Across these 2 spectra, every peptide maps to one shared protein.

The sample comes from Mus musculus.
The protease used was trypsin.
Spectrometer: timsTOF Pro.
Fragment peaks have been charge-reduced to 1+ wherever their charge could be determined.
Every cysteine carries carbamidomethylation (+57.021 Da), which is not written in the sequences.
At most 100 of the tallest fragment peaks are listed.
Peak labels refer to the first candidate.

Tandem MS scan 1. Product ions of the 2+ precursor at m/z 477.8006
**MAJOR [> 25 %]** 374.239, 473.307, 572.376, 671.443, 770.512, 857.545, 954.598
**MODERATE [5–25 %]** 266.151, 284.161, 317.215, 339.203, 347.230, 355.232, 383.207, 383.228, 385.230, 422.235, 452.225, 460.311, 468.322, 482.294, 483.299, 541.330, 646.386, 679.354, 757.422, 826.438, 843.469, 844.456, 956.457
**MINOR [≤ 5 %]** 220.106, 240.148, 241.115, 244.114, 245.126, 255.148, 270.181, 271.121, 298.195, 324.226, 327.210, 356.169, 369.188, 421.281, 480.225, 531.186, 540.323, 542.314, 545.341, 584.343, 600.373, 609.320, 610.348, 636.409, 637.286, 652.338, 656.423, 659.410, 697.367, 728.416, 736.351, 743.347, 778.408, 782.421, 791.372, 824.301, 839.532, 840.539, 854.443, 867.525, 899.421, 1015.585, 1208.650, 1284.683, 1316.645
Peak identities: 671.443 (y7) | 857.545 (y9) | 572.376 (y6) | 770.512 (y8) | 473.307 (y5) | 954.598 (precursor) | 374.239 (y4) | 284.161 (b3) | 355.232 (a4) | 383.228 (b4) | 266.151 (b3-H2O) | 482.294 (b5) | 317.215 (y3) | 839.532 (y9-H2O) | 270.181 (internal-VGL)
What it could be: {"PSVVVVGLGK": "high"}

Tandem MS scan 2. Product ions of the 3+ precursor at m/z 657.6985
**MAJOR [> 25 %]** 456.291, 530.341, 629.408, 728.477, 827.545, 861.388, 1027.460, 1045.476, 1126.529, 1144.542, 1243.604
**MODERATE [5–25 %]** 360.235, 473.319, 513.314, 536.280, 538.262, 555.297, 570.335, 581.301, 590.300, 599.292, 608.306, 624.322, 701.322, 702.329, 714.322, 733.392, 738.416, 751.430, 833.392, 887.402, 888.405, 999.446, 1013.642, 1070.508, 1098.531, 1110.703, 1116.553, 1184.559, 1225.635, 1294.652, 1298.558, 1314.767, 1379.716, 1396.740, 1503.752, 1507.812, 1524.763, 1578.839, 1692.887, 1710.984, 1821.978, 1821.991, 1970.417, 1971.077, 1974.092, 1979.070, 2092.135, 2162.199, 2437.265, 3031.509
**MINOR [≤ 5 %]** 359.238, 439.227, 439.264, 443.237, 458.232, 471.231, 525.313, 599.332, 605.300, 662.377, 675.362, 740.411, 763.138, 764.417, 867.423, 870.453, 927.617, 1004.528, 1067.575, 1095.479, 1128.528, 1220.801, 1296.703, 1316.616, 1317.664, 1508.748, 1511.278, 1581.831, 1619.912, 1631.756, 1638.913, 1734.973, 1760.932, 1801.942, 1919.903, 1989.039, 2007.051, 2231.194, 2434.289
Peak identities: 629.408 (y6) | 728.477 (y7) | 827.545 (y8) | 861.388 (b7) | 530.341 (y5) | 1126.529 (b10-H2O) | 1027.460 (b9-H2O) | 456.291 (y4-NH3) | 1144.542 (b10) | 1045.476 (b9) | 1243.604 (b11) | 714.322 (b6) | 1971.077 (precursor) | 833.392 (a7) | 599.292 (b5) | 473.319 (y4) | 360.235 (y3) | 1116.553 (a10) | 1013.642 (y10) | 1110.703 (y11) | 513.314 (y5-NH3) | 443.237 (a4) | 1619.912 (y15-H2O) | 471.231 (b4)
What it could be: {"YGLHQDFPSVVVVGLGKR": "high"}

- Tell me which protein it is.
  Cytosol aminopeptidase (Lap3, Q9CPY7).

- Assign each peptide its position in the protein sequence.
  YGLHQDFPSVVVVGLGKR (87-104), PSVVVVGLGK (94-103).

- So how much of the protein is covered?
  18/519 residues (3%).